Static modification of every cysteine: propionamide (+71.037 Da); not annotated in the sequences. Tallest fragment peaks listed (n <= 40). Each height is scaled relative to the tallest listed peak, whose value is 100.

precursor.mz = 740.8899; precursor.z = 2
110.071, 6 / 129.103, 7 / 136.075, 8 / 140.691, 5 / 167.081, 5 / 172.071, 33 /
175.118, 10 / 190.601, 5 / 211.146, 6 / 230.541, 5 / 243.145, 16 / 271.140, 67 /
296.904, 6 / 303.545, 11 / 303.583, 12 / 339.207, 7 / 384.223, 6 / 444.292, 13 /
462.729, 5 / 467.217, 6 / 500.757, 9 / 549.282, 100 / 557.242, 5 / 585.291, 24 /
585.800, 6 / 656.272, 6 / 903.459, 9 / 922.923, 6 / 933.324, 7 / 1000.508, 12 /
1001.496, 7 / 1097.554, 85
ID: GNVLPPGTEGDVGIR (confident, 99%)
Chemical formula: C63H105N19O22; Precursor mass error: -2.0 ppm; Share of listed intensity explained: 70%; Precursor neutral mass: 1479.765 Da; Order taken from the database: G1-N2, G7-D11, V12-I14
Matched peaks: {"172.07": "b2", "175.12": "y1", "243.15": "a3", "271.14": "b3", "384.22": "b4", "444.29": "y4", "500.76": "y10^2+", "549.28": "y11^2+", "903.46": "y9", "1000.51": "y10", "1097.55": "y11"}

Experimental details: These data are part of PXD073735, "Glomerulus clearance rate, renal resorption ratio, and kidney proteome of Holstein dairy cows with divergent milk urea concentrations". The sample derives from Bos taurus. Experimental condition: strain: German Holstein; material: kidney cortex and medulla; medium: total mixed ration, 15% crude protein. Enzyme used for proteolysis: trypsin. Acquired on Q Exactive HF.